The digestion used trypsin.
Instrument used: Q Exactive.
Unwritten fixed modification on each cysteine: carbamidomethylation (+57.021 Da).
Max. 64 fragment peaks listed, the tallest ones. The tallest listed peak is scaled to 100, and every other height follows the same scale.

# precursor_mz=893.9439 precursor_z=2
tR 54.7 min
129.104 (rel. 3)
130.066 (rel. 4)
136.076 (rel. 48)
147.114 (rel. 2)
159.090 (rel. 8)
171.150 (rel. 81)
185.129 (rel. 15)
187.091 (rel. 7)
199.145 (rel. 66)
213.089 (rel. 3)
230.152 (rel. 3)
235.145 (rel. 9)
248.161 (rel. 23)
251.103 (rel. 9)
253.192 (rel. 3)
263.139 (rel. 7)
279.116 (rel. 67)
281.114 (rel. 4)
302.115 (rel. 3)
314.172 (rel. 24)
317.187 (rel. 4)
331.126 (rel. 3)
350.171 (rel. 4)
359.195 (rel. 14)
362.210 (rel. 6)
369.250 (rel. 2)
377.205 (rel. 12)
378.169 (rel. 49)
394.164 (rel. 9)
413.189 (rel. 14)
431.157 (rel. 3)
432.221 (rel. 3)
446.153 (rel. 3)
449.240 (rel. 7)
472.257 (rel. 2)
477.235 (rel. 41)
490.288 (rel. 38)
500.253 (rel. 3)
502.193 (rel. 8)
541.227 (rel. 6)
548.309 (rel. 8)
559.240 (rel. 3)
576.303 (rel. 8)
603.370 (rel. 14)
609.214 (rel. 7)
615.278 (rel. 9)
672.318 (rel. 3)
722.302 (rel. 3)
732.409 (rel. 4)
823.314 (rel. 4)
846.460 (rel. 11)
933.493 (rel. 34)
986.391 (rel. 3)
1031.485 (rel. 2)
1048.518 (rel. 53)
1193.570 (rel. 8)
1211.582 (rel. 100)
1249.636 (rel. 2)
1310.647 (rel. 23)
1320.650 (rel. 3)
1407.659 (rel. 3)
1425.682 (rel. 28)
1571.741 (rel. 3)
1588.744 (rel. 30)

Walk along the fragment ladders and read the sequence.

Taking the precursor at m/z 893.9439 with its charge of 2+, we get a neutral mass of 1785.873 Da.

y series read C-terminus first; origin at water plus a proton (19.018):
y1 147.114: +128.096 = K
y2 248.161: +101.047 = T
y3 377.205: +129.044 = E
y4 490.288: +113.083 = L/I
y5 603.370: +113.082 = L/I
y6 732.409: +129.039 = E
y7 846.460: +114.051 = N
y8 933.493: +87.033 = S
y9 1048.518: +115.025 = D
y10 1211.582: +163.064 = Y
y11 1310.647: +99.065 = V
y12 1425.682: +115.035 = D
y13 1588.744: +163.062 = Y
From the end of the y ladder to the whole peptide (MH+): 198.14 = maybe V + V

In the b series, reading runs from the N-terminus and begins at a proton (1.007):
b2 199.145: +198.138 = maybe V + V
b3 362.210: +163.065 = Y
b4 477.235: +115.025 = D
b5 576.303: +99.068 = V

Partial sequence: {198.138}YDVYDSNELLETK. Each L may be isoleucine.

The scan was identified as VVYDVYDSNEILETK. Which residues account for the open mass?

198.138: VV, 198.137 by calculation
Calculated mass 1785.867 Da; observed 1785.873 Da.

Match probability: 99%
Fragment ions: 129.104 [y1-18], 136.076 [imm. Y], 147.114 [y1], 171.150 [a2], 199.145 [b2], 230.152 [y2-18], 235.145 [internal VY-28], 248.161 [y2], 263.139 [internal VY], 331.126 [internal SNE], 359.195 [y3-18], 362.210 [b3], 377.205 [y3], 378.169 [internal VYD], 446.153 [internal DSNE], 449.240 [a4], 477.235 [b4], 490.288 [y4], 541.227 [internal YDVY], 548.309 [a5], 576.303 [b5], 603.370 [y5], 732.409 [y6], 846.460 [y7], 933.493 [y8], 1031.485 [y9-17], 1048.518 [y9], 1193.570 [y10-18], 1211.582 [y10], 1310.647 [y11], 1407.659 [y12-18], 1425.682 [y12], 1588.744 [y13]